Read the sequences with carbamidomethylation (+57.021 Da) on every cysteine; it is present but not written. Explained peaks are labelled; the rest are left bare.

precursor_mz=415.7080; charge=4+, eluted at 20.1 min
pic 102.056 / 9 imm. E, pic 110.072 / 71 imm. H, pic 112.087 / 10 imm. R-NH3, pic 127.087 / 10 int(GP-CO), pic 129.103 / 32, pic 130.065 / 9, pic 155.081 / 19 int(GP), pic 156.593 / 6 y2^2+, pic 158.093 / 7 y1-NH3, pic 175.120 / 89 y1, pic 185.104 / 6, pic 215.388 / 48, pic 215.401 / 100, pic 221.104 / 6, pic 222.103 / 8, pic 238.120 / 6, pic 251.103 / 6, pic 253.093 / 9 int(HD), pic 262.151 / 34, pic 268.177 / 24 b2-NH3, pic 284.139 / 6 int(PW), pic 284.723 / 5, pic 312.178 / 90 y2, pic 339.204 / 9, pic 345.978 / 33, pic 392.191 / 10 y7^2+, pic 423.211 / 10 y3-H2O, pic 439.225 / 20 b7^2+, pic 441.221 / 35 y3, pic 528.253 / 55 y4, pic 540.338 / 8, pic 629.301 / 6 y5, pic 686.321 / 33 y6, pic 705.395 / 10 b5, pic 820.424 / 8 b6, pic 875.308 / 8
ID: KRPWHDGPGTSEHR
Match probability: 0.99
Alternative assignments: nothing close
Chemical formula: C71H106N26O21; Calculated monoisotopic mass: 1658.8026 Da; Precursor mass error: +0.2 ppm; Intensity explained: 63%; Bonds covered: 9 of 13; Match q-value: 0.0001; Taxon: Homo sapiens; Precursor neutral mass: 1658.803 Da; Stretches of unproven order: K1-H5

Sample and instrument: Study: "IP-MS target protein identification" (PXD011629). Sample details: material: SDS-PAGE gel band of immunoprecipitate; treatment: immunoprecipitation with monoclonal antibody; extract: antibody pull-down, in-gel digest. For digestion, trypsin was used. Dissociation method: HCD.